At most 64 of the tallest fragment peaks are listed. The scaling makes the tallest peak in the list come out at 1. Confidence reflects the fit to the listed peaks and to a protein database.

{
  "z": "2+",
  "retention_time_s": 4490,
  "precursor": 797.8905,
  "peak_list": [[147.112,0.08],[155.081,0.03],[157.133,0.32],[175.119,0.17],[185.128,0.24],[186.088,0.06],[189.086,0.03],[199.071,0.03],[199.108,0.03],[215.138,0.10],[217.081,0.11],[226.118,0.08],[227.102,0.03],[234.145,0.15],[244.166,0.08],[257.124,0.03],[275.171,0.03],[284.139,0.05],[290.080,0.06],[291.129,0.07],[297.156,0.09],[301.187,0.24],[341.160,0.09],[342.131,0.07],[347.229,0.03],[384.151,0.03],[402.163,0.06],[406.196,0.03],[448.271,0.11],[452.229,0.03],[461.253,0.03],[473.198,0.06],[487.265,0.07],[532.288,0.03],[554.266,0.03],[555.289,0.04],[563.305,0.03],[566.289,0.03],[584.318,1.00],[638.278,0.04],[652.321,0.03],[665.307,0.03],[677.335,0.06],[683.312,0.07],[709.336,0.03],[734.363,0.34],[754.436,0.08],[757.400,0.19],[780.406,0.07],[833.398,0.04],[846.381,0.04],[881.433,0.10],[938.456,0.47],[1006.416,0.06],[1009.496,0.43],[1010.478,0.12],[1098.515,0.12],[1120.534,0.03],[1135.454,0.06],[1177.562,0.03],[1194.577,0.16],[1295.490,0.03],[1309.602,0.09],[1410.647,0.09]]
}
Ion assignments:
147.112,y1
234.145,y2
347.229,y3
448.271,y4
563.305,y5
677.335,y6
734.363,y7
881.433,y8
938.456,y9
1009.496,y10
1194.577,y12
1309.602,y13
1410.647,y14
185.128,b2
1120.534,y11-NH3
1177.562,y12-NH3
157.133,a2
186.088,GQ internal
189.086,TD-CO internal
199.071,TD-H2O internal
215.138,IT internal
217.081,TD internal
257.124,GQA internal
402.163,TDGQ internal
Candidate sequences:
1) AITDGQAGFGNDTLSK, probability 99%
PTMs: none; Formula: C67H107N19O26; Precursor mass error: +1.9 ppm; Matched intensity: 48%; Backbone bonds with an ion: 13 of 15; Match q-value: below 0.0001; Protein match: YTH domain-containing family protein 3 (YTHDF3, Q7Z739); Location: 165-180; Order taken from the database: A1-I2, G5-Q6

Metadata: Sampled organism(s): Homo sapiens. Experimental condition: material: primary meningeal cells; extract: tryptic digest, total proteome. Digestion was done with trypsin. Source instrument: Q Exactive HF.